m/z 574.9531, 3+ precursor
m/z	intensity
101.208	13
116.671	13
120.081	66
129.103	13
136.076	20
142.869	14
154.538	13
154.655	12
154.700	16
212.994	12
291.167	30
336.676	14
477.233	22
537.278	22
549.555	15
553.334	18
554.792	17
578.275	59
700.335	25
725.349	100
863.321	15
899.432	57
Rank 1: TGQHLYAQVFTADGSK (prob. 90%)
PTMs: none; Elemental formula: C76H115N21O25; Theoretical neutral mass: 1721.8373 Da; Precursor mass error: +0.1 ppm; Intensity explained: 71%; Bonds covered: 7 of 15; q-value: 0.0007; Observed mass: 1721.837 Da; Residues whose order the peaks leave open: T1-L5, A7-Q8, A12-D13, G14-K16
Peak annotations: {"291.17": "y3", "477.23": "y5", "578.28": "y6", "725.35": "y7", "537.28": "b5", "700.34": "b6", "899.43": "b8", "129.10": "y1-18", "120.08": "imm(F)", "136.08": "imm(Y)"}

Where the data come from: The peptides come from proteins digested with trypsin. Instrument = Q Exactive; fragmentation = HCD.